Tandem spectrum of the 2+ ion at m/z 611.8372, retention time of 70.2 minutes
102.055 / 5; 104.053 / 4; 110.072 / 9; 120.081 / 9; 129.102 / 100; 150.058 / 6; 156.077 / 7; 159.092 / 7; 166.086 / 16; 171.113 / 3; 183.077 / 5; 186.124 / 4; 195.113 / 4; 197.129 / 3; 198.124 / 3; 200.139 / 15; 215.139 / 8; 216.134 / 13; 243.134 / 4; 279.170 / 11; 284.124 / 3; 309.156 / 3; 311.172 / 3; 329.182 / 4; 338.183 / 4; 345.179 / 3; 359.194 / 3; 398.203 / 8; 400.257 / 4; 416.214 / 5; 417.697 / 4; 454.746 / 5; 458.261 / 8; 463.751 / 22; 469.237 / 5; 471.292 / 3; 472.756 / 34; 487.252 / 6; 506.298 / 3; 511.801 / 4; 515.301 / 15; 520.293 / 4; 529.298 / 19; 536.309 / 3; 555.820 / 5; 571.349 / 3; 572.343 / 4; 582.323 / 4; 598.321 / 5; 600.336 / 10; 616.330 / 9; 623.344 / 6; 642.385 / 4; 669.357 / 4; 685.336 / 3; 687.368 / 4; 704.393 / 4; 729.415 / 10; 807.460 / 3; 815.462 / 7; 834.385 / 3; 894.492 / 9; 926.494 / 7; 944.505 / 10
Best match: [Acetyl]-SAKSAISKEIF
Estimated confidence: 0.99
Modifications: acetylation on the N-terminus | Molecular formula: C55H91N13O18 | Theoretical neutral mass: 1221.6605 Da | Intensity explained: 56% | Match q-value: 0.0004 | Organism: Homo sapiens | Precursor neutral mass: 1221.660 Da
Peak assignments: y1 = 166.086; y2 = 279.170; y4 = 536.309; y5 = 623.344; y7 = 807.460; y8 = 894.492; y9^2 = 511.801; b3 = 329.182; b4 = 416.214; b5 = 487.252; b6 = 600.336; b7 = 687.368; b8 = 815.462; b9 = 944.505; b9^2 = 472.756; b10^2 = 529.298; b2-18 = 183.077; b3-18 = 311.172; b4-18 = 398.203; b5-18 = 469.237; b6-18 = 582.323; b7-18 = 669.357; b9-18 = 926.494; b9-18^2 = 463.751; b10-18^2 = 520.293; a1 = 102.055; a6 = 572.343; int KS-18 = 198.124; int AK = 200.139; int EI-28 = 215.139; int KS = 216.134; int EI = 243.134; int SKE = 345.179; int SAIS = 359.194; int KSAI = 400.257; int ISKE = 458.261; imm F = 120.081

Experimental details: The sample derives from Homo sapiens. Conditions of this sample: material: prefrontal cortex, sarkosyl-insoluble filament extract; clinical group: FTLD-TDP type C; extract: sarkosyl-insoluble, chymotrypsin digest; fraction: 3. The digest was prepared with chymotrypsin. The instrument in this experiment was Q Exactive Plus; ions were fragmented by HCD.